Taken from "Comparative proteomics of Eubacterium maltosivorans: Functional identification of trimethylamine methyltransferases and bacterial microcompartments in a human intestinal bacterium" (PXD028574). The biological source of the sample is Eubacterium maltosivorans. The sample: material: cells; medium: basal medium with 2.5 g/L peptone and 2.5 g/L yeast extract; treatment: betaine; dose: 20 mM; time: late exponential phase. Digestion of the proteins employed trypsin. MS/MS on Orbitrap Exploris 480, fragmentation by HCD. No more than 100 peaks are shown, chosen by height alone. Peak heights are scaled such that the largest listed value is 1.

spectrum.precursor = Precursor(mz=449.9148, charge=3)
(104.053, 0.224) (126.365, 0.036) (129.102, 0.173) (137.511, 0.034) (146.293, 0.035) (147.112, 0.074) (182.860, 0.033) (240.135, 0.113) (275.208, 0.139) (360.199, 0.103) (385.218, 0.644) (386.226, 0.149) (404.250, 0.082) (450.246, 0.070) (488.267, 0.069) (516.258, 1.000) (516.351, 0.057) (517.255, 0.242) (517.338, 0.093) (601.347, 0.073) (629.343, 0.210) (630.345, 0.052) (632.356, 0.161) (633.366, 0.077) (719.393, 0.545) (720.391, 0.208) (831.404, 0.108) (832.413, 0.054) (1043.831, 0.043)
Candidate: RIDMISDIEKK
Estimated confidence: high
Competing matches: n/a
Modifications: none | Precursor mass error: -0.2 ppm | Backbone bonds with an ion: 8 of 10 | Protein's organism: Eubacterium maltosivorans | Precursor neutral mass: 1346.723 Da | Stretches of unproven order: R1-D3
Assignments:
m/z 104.053: immonium M
m/z 129.102: y1-H2O
m/z 147.112: y1
m/z 275.208: y2
m/z 360.199: y6++
m/z 385.218: b3
m/z 386.226: b3 isotope
m/z 404.250: y3
m/z 488.267: a4
m/z 516.258: b4
m/z 517.338: y4
m/z 601.347: a5
m/z 629.343: b5
m/z 630.345: b5 isotope
m/z 632.356: y5
m/z 719.393: y6
m/z 720.391: y6 isotope
m/z 831.404: b7
m/z 832.413: b7 isotope